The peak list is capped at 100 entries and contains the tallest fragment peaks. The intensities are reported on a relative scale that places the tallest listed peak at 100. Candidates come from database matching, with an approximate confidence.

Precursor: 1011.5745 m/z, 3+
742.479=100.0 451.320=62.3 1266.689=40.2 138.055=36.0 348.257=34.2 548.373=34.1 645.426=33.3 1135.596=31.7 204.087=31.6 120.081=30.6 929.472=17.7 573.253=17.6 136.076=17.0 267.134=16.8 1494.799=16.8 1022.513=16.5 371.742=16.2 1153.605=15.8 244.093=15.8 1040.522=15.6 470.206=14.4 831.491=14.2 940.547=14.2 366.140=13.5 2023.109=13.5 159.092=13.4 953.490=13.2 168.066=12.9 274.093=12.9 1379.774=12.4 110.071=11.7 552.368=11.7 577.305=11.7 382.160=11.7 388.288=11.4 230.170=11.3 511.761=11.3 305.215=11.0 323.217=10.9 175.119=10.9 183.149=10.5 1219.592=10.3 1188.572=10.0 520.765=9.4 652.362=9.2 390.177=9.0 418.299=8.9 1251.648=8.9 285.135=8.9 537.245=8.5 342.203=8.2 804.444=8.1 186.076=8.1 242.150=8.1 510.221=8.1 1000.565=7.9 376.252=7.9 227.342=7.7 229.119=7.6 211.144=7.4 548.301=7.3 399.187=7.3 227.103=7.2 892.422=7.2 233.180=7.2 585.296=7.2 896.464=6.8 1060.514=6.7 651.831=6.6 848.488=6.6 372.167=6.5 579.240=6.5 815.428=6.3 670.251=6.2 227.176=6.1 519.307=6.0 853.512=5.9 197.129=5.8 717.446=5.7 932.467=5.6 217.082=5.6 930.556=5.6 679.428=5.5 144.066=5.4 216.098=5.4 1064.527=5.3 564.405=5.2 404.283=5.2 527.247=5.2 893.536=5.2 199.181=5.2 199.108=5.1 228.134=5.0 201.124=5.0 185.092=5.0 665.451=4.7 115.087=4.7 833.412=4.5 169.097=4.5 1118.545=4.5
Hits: {"[+304.2071]-FLDSEGSLLLDLLQLAEEPPPK[+304.2071]": 0.99}
Modifications: a TMTpro tag on the N-terminus and a TMTpro tag on K22 | Elemental formula: C127[13C]14H228N26[15N]4O42 | Calculated monoisotopic mass: 3031.6979 Da | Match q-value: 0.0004 | Protein's organism: Rattus norvegicus | Residues the ladder does not order: F1-E5, L12-A16
Ions assigned: 451.320 y1, 548.373 y2, 645.426 y3, 323.217 y3++, 742.479 y4, 371.742 y4++, 1000.565 y6, 896.464 b5, 953.490 b6, 1040.522 b7, 1153.605 b8, 1266.689 b9, 1379.774 b10, 1494.799 b11, 853.512 y5-H2O, 1022.513 b7-H2O, 1135.596 b8-H2O, 342.203 LLD internal, 120.081 imm F, 305.215 tag ion

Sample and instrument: Sampled organism(s): Rattus norvegicus. The sample: material: hippocampus; time: young adult (8 weeks old at start); tmt mix: ethanol gavage and water gavage rats; fraction: 7. Proteolytic enzyme: trypsin. Measurements were performed with Q Exactive HF as the instrument.